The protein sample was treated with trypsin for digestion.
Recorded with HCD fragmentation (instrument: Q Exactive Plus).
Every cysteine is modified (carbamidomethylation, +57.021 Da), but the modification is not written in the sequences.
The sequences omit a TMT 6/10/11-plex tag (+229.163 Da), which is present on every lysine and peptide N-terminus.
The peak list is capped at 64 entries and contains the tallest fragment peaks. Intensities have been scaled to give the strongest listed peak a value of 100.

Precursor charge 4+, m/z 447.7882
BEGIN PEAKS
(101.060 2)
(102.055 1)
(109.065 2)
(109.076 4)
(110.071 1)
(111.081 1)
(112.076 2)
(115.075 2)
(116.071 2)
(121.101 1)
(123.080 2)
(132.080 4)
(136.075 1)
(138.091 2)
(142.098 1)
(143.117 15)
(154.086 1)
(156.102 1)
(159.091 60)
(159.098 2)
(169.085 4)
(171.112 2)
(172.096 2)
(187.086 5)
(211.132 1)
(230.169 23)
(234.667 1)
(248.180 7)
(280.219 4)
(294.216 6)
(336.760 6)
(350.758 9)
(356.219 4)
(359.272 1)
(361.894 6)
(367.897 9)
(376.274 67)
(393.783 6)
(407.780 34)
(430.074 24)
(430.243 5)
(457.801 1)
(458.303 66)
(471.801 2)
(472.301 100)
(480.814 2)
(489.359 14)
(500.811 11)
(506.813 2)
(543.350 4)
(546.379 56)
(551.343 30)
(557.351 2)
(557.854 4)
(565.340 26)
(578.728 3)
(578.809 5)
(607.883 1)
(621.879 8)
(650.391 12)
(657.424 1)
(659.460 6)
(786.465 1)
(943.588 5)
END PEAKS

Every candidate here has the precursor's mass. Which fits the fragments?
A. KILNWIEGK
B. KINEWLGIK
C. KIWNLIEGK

B, namely KINEWLGIK.

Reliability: 99%
Labelled peaks: 102.055 = E immonium, 143.117 = internal-LG-CO, 159.091 = W immonium, 171.112 = internal-LG, 230.169 = tag ion, 294.216 = b1(2+), 350.758 = b2(2+), 376.274 = y1, 407.780 = b3(2+), 472.301 = b4(2+), 489.359 = y2, 546.379 = y3, 565.340 = b5(2+), 621.879 = b6(2+), 650.391 = b7(2+), 659.460 = y4, 943.588 = b4